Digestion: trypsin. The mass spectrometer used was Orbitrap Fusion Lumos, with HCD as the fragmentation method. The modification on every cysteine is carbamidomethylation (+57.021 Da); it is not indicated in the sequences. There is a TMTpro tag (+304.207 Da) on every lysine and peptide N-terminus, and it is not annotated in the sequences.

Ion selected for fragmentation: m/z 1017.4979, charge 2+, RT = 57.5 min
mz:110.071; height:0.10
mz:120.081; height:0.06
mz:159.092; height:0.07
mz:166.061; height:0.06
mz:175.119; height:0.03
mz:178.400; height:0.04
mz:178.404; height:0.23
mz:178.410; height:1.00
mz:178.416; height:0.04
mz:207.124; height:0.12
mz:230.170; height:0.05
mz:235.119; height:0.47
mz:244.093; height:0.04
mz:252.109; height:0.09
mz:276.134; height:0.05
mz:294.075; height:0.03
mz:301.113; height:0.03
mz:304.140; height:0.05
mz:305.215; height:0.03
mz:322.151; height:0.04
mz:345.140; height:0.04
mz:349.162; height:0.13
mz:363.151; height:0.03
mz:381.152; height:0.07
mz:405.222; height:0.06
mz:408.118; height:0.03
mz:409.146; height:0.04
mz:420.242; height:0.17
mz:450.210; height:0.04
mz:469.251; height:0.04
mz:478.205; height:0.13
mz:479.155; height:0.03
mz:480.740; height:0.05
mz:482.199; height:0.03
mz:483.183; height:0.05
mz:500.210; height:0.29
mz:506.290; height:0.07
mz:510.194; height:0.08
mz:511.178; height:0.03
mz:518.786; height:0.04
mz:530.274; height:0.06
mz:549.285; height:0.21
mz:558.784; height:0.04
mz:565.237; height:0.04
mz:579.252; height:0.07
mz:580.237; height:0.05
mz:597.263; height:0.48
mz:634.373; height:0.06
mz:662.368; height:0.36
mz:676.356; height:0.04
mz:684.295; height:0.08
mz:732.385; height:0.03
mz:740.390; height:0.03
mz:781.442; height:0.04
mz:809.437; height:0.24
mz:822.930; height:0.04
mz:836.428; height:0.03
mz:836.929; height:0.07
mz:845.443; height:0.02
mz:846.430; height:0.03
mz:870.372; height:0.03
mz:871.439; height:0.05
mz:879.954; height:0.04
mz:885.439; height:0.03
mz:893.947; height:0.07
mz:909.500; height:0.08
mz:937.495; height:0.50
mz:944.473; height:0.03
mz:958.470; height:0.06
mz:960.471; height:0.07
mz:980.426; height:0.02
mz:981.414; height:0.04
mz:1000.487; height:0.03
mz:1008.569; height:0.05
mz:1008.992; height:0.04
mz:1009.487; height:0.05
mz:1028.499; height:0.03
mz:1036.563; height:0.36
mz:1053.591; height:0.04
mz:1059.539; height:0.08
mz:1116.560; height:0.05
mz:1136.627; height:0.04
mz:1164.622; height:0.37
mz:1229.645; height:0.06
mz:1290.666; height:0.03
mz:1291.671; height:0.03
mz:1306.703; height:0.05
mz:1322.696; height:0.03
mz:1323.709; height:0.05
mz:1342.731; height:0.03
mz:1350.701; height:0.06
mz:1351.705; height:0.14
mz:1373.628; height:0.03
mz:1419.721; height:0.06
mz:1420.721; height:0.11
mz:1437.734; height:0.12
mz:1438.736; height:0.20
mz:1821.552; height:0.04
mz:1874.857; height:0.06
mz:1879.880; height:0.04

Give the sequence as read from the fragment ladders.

For the precursor at m/z 1017.4979 in charge state 2+, the neutral mass is 2032.981 Da.

Here is the y series, read from the C-terminus and starting from water plus a proton (19.018):
y ion 363.151: +344.133 = a gap, left open
y ion 500.210: +137.059 = H
y ion 597.263: +97.053 = P
y ion 684.295: +87.032 = S
y ion 870.372: +186.077 = W
Going from the last y ion to the whole peptide (MH+): 1163.62 = a gap, left open

b series from the N-terminal end, starting value H+ (1.007):
b1 420.242: +419.235 = D with the terminal +304.21
b2 549.285: +129.043 = E
b3 662.368: +113.083 = L/I
b4 809.437: +147.069 = F
b5 937.495: +128.058 = Q
b6 1036.563: +99.068 = V
b7 1164.622: +128.059 = Q
b8 1350.701: +186.079 = W
b9 1437.734: +87.033 = S

Partial sequence: DELFQVQWSPH<gap 344.133>. Any L could be I.

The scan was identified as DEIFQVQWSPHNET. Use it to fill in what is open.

Gap 344.133 -> NET (344.133)
Its calculated mass is 2032.982 Da, and the precursor gives 2032.981.

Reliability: 0.99
Peak labels: imm H (110.071) | imm F (120.081) | imm W (159.092) | internal PH-CO (207.124) | internal PH (235.119) | internal NE (244.093) | internal HN (252.109) | internal FQ (276.134) | internal SPH-H2O (304.140) | cleaved tag (305.215) | internal SPH (322.151) | y3-H2O (345.140) | internal PHN (349.162) | y3 (363.151) | internal HNE (381.152) | b1 (420.242) | internal PHNE (478.205) | y4-H2O (482.199) | y4-NH3 (483.183) | y4 (500.210) | b2 (549.285) | y5-H2O (579.252) | y5-NH3 (580.237) | y5 (597.263) | a3 (634.373) | b3 (662.368) | y6 (684.295) | a4 (781.442) | b4 (809.437) | b11²⁺ (836.428) | y7 (870.372) | a5 (909.500) | b5 (937.495) | y8-H2O (980.426) | y8-NH3 (981.414) | a6 (1008.569) | p-NH3²⁺ (1008.992) | p-NH3²⁺ isotope (1009.487) | b6 (1036.563) | a7 (1136.627) | b7 (1164.622) | b8 (1350.701) | b9-H2O (1419.721) | b9 (1437.734) | b9 isotope (1438.736)